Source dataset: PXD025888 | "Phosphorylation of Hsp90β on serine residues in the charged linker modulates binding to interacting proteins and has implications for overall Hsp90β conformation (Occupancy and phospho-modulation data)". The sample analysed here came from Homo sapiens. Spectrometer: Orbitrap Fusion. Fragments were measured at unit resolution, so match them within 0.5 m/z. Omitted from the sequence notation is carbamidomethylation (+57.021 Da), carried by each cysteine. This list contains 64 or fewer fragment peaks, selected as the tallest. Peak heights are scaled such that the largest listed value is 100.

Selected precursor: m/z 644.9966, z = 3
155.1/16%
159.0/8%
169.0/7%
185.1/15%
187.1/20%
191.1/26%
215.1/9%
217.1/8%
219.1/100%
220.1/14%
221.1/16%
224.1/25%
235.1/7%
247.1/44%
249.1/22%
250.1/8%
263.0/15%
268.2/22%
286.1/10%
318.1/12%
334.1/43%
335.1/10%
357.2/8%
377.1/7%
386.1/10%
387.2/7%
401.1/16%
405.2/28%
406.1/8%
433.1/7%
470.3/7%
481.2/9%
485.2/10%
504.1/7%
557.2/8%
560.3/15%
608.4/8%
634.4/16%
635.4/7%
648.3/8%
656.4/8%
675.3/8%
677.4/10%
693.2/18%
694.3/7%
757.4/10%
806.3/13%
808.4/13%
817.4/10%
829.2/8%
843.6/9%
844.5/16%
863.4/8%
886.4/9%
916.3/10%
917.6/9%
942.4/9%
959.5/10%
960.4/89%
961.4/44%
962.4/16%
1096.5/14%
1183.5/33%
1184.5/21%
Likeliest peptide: VFAFDAVSK(+8.01)PGMDYELK(+8.01) - 0.99
Monoisotopic mass: 1931.9674 Da
Share of listed intensity explained: 47%
Protein: Probable E3 ubiquitin-protein ligase IRF2BPL (IRF2BPL, Q9H1B7)
Position in protein: 402-418
Protein's organism: Homo sapiens
Measured neutral mass: 1931.968 Da
Stretches of unproven order: F4-D5, A6-V7, Y14-E15
Fragment annotation: [(155.1, "y1"), (219.1, "a2"), (247.1, "b2"), (268.2, "y2"), (318.1, "b3"), (481.2, "y8++"), (560.3, "y4"), (675.3, "y5"), (677.4, "y12++"), (806.3, "y6"), (808.4, "y14++"), (863.4, "y7"), (917.6, "y16++"), (942.4, "y8-H2O"), (960.4, "y8"), (961.4, "y8 M+1"), (1096.5, "y9"), (1183.5, "y10"), (1184.5, "y10 M+1")]